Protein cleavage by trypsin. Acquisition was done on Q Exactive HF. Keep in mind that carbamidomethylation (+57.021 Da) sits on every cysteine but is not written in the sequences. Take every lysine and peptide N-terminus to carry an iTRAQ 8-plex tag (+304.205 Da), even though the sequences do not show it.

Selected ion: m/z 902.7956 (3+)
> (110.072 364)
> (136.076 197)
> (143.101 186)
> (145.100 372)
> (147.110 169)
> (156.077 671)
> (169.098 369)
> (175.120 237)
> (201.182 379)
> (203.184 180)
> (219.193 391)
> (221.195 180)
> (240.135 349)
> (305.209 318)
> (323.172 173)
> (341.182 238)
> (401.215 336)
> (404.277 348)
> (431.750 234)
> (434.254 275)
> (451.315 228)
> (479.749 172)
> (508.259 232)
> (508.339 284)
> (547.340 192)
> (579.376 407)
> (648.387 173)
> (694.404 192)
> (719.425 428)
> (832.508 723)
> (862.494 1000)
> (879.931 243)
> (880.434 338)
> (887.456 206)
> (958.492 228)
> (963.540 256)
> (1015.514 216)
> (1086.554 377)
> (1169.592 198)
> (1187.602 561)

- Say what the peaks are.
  {"y1 +K": 451.315, "y2 +G": 508.339, "y3 +A": 579.376, "y4 +D": 694.404, "y6 +PA": 862.494, "y6++": 431.750, "y7 +T": 963.540, "b6": 887.456, "b7 +A": 958.492, "b8 +G": 1015.514, "b9 +A": 1086.554, "b10 +T": 1187.602, "b10-H2O": 1169.592, "internal PAA": 240.135, "internal ATPA": 341.182}

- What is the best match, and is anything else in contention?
  SGGFSFAGATPAATSETPADAGK 0.99

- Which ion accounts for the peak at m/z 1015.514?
  m/z 1015.514 = b8; the first 8 residues (SGGFSFAG), charge 1+.